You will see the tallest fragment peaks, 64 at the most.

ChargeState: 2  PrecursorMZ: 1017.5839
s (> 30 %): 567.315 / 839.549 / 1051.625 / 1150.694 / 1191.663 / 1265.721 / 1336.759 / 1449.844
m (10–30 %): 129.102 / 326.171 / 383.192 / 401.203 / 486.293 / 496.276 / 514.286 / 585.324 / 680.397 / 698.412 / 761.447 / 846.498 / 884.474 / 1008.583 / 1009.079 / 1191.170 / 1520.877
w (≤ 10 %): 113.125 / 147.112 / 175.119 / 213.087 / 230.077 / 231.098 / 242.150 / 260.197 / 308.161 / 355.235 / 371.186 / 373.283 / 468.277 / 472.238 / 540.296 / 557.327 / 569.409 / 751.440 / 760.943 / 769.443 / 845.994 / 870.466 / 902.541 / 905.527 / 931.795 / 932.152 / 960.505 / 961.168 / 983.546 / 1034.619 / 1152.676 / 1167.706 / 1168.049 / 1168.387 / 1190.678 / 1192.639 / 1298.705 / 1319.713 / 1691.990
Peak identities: y1-H2O = 129.102, y1 = 147.112, b2-H2O = 213.087, internal-DN = 230.077, b2 = 231.098, internal-GLA = 242.150, y2 = 260.197, b3-H2O = 326.171, internal-LGLA = 355.235, y3 = 373.283, b4-H2O = 383.192, b4 = 401.203, a5 = 486.293, b5-H2O = 496.276, b5 = 514.286, a6 = 557.327, b6-H2O = 567.315, y5 = 569.409, b6 = 585.324, b7-H2O = 680.397, b7 = 698.412, b8-H2O = 751.440, y14(2+) = 760.943, y14(2+) iso1 = 761.447, b8 = 769.443, y7 = 839.549, y16(2+) = 845.994, y16(2+) iso1 = 846.498, b9 = 884.474, y17(2+) = 902.541, b10 = 983.546, precursor-H2O(2+) = 1008.583, precursor-NH3(2+) = 1009.079, y9 = 1051.625, y10 = 1150.694, y11 = 1265.721, y12 = 1336.759, y13 = 1449.844, y14 = 1520.877
Peptide matches:
  ETLGLALADVPDNRPVLLK, high, 99%
Modifications: none; Chemical formula: C91H156N24O28; Explained intensity: 81%; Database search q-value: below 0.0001; Observed mass: 2033.153 Da; Order not shown by the fragments: E1-T2, P11-D12, N13-R14, P15-V16

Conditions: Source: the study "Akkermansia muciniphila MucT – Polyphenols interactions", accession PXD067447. Sample organism: Akkermansia muciniphila ATCC BAA-835. The sample: strain: MucT (ATCC BAA-835); material: cells; medium: basal medium; treatment: vehicle control; time: 21 h. Digested with trypsin. How were the spectra acquired? On Orbitrap Exploris 480, using HCD.